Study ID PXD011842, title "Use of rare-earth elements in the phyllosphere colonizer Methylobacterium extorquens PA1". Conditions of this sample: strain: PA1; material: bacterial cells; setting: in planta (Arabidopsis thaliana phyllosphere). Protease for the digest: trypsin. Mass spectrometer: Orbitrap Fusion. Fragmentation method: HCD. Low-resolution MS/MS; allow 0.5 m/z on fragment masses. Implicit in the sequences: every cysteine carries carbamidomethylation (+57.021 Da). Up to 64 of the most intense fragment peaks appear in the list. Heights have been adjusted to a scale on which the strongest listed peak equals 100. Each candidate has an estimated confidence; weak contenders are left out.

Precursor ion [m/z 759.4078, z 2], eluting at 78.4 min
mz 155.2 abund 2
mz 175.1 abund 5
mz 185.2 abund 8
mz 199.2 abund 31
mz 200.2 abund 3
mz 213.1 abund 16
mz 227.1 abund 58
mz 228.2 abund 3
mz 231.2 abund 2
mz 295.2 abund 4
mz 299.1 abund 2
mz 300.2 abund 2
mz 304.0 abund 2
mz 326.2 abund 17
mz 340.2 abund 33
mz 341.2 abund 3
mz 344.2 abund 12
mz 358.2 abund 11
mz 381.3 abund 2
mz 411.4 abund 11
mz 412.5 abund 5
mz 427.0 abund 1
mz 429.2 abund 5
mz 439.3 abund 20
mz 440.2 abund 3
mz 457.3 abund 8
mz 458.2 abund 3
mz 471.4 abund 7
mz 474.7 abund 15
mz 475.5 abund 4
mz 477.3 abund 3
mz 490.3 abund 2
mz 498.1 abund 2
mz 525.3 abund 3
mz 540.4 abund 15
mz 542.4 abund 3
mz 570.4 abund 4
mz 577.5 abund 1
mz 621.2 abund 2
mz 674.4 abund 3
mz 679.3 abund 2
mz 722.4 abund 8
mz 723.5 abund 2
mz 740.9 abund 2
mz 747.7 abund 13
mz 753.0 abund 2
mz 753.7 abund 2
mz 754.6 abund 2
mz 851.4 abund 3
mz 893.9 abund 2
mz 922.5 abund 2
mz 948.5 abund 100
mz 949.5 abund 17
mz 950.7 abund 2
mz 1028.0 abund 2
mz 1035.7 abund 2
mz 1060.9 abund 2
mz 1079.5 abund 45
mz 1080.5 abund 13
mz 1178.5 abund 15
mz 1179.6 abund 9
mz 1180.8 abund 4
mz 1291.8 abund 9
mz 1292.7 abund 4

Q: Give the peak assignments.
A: 175.1 [y1 +R], 490.3 [y4 +SVE], 722.4 [y6 +TM], 851.4 [y7 +E], 948.5 [y8 +P], 474.7 [y8^2], 1079.5 [y9 +M], 540.4 [y9^2], 1178.5 [y10 +V], 227.1 [b2 +LI], 340.2 [b3 +L], 439.3 [b4 +V], 570.4 [b5 +M], 199.2 [a2], 411.4 [a4], 542.4 [a5], 440.2 [b4 M+1], 723.5 [y6 M+1], 949.5 [y8 M+1], 1080.5 [y9 M+1], 1179.6 [y10 M+1]

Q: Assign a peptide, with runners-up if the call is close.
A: {"LILVMPETMSVER": "near certain, 99%"}

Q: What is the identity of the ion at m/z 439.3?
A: Ion: b4. m/z: 439.3. Corresponds to the first 4 residues (LILV), charge 1+.